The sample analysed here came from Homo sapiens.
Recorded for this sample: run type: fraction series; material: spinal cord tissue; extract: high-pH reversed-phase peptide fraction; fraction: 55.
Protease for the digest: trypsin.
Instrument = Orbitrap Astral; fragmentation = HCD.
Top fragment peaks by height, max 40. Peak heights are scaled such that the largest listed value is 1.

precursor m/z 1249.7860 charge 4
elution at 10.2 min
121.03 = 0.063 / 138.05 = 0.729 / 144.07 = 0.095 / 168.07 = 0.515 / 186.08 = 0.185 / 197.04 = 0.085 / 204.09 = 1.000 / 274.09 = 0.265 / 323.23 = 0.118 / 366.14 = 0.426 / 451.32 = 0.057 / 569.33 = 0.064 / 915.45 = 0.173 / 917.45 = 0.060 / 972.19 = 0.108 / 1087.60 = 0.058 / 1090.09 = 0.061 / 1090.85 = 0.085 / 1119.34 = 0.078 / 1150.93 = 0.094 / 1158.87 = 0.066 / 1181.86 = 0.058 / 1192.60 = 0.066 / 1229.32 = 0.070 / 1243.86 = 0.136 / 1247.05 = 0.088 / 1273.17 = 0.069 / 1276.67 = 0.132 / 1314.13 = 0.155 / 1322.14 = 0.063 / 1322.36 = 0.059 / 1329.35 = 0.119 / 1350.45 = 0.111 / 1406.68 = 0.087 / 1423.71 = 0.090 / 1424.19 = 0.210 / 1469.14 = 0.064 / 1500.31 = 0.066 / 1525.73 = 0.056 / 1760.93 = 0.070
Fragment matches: none
Candidates: none found
Precursor neutral mass: 4995.115 Da